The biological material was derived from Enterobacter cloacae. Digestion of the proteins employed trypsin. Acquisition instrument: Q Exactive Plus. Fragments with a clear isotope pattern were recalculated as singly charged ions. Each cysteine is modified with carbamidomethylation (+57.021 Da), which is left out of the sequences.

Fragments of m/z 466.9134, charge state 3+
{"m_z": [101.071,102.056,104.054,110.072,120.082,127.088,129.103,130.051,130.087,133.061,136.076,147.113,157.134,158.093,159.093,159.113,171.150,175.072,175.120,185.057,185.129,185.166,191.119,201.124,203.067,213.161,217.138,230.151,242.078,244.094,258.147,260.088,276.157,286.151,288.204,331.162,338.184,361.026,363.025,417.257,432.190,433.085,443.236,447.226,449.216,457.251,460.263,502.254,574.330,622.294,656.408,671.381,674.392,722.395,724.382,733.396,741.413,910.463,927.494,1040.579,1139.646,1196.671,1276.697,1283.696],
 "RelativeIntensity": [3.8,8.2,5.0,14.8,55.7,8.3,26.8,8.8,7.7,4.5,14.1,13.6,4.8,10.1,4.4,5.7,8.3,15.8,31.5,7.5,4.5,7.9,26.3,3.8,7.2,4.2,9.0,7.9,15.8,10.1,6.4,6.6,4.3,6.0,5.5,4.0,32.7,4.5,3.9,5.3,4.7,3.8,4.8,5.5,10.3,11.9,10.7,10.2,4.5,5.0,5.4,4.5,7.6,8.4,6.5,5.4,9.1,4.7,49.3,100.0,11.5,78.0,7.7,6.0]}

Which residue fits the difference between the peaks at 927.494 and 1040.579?
Measured gap 113.085 versus residue mass 113.084: a match to leucine or isoleucine (L/I).

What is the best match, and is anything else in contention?
1. DSGVIWQRPQGR 99%

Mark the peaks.
175.12 -> y1+ | 457.25 -> y4+ | 741.41 -> y6+ | 927.49 -> y7+ | 1040.58 -> y8+ | 1139.65 -> y9+ | 1196.67 -> y10+ | 1283.70 -> y11+ | 203.07 -> b2+ | 260.09 -> b3+ | 158.09 -> y1-NH3+ | 724.38 -> y6-NH3+ | 910.46 -> y7-NH3+ | 185.06 -> b2-H2O+ | 242.08 -> b3-H2O+ | 175.07 -> a2+ | 185.17 -> internal-VI-CO | 213.16 -> internal-VI | 101.07 -> imm Q | 159.09 -> imm W

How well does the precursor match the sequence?
Against the calculated m/z of 466.9127, the error is +1.4 ppm.

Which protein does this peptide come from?
Helix-turn-helix transcriptional regulator (HWQ14_15960, A0A7H8UGR1), residues 62 to 73 (not unique: other genes encoding it, 6).

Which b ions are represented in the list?
b2 and b3.